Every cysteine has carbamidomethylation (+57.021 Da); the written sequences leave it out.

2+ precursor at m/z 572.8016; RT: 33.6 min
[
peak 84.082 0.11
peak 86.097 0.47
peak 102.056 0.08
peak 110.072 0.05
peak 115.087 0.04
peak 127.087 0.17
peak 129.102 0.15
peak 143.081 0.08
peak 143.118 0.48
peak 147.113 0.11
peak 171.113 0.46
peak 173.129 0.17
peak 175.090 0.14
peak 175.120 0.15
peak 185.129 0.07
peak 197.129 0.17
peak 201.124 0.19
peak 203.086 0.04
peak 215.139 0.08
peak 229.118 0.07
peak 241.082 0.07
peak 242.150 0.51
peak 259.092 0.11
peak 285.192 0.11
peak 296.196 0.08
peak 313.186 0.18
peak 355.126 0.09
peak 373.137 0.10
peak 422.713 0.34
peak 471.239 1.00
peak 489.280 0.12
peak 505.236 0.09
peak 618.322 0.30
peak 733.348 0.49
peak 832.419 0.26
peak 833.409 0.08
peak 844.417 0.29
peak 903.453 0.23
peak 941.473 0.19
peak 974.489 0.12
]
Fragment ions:
y1 +R: 175.120
y4 +VQS: 489.280
y5 +E: 618.322
y6 +D: 733.348
y7 +V: 832.419
y8 +A: 903.453
y9 +A: 974.489
b2 +GL: 171.113
b3 +A: 242.150
b4 +A: 313.186
a2: 143.118
a4: 285.192
internal AA-CO: 115.087
internal AA: 143.081
internal LA: 185.129
internal EV-CO: 201.124
internal EV: 229.118
immonium L/I: 86.097
immonium E: 102.056
Sequence: GLAAVDEVQSR
Match confidence: 99%
Runners-up: none
Modified residues: none
Molecular formula: C47H81N15O18
Protein: 16S rRNA m(2)G 1207 methyltransferase (Pden_1755, A1B2V8)
Protein's organism: Paracoccus denitrificans
Order not fixed by the main ion series: G1-L2, V8-S10

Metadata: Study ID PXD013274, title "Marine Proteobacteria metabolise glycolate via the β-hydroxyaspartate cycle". The sample originates from Paracoccus denitrificans PD1222. Recorded for this sample: strain: PD1222; material: cells; time: mid-exponential phase; extract: SDS lysate, tryptic peptides (SP3). Enzyme: trypsin. MS instrument: Q Exactive.